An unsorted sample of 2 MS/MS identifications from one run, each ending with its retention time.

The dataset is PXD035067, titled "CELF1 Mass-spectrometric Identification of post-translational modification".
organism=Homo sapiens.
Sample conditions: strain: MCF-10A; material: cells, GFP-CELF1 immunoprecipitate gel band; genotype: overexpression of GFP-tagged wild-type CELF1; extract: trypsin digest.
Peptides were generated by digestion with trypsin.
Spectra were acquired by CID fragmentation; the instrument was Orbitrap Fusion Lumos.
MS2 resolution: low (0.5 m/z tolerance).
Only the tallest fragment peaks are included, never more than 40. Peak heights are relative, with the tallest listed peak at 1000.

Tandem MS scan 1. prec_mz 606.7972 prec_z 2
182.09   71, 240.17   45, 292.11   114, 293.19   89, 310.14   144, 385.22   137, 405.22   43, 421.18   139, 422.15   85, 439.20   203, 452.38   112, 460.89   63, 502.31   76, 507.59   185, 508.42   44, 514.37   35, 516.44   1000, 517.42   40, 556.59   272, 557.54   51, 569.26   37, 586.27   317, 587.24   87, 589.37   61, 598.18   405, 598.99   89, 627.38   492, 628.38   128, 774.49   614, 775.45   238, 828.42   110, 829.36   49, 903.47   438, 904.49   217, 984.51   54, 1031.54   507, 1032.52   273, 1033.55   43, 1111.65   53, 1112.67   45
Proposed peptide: DLRELFEQY (0.99)
Assignments:
182.09   71 (y1), 240.17   45 (?), 292.11   114 (y2-H2O), 293.19   89 (?), 310.14   144 (y2), 385.22   137 (b3), 405.22   43 (?), 421.18   139 (y3-H2O), 422.15   85 (?), 439.20   203 (y3), 452.38   112 (b7^2+), 460.89   63 (?), 502.31   76 (?), 507.59   185 (?), 508.42   44 (?), 514.37   35 (b4), 516.44   1000 (b8^2+), 517.42   40 (?), 556.59   272 (?), 557.54   51 (?), 569.26   37 (y4-NH3), 586.27   317 (y4), 587.24   87 (y4 iso1), 589.37   61 (?), 598.18   405 (p-H2O^2+), 598.99   89 (?), 627.38   492 (b5), 628.38   128 (b5 iso1), 774.49   614 (b6), 775.45   238 (b6 iso1), 828.42   110 (y6), 829.36   49 (y6 iso1), 903.47   438 (b7), 904.49   217 (b7 iso1), 984.51   54 (y7), 1031.54   507 (b8), 1032.52   273 (b8 iso1), 1033.55   43 (?), 1111.65   53 (?), 1112.67   45 (?)
Elution time: 42.0 minutes

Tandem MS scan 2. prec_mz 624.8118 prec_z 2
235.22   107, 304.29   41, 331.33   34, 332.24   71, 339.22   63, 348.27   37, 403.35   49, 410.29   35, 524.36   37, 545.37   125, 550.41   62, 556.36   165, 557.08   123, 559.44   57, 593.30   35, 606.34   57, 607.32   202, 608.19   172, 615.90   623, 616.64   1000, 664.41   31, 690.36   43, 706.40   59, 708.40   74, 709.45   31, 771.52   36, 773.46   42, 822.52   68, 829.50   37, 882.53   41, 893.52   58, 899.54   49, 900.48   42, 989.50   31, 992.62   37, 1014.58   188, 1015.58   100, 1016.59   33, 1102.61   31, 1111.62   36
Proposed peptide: HPDQPDLDAIK (0.99)
Assignments:
235.22   107 (b2), 304.29   41 (?), 331.33   34 (y3), 332.24   71 (b3-H2O), 339.22   63 (?), 348.27   37 (?), 403.35   49 (?), 410.29   35 (?), 524.36   37 (?), 545.37   125 (?), 550.41   62 (?), 556.36   165 (y10^2+), 557.08   123 (?), 559.44   57 (y5), 593.30   35 (?), 606.34   57 (?), 607.32   202 (?), 608.19   172 (?), 615.90   623 (p-H2O^2+), 616.64   1000 (?), 664.41   31 (?), 690.36   43 (b6), 706.40   59 (?), 708.40   74 (?), 709.45   31 (?), 771.52   36 (y7), 773.46   42 (?), 822.52   68 (?), 829.50   37 (?), 882.53   41 (y8-NH3), 893.52   58 (?), 899.54   49 (y8), 900.48   42 (?), 989.50   31 (b9), 992.62   37 (?), 1014.58   188 (y9), 1015.58   100 (y9 iso1), 1016.59   33 (?), 1102.61   31 (b10), 1111.62   36 (y10)
Elution time: 16.5 minutes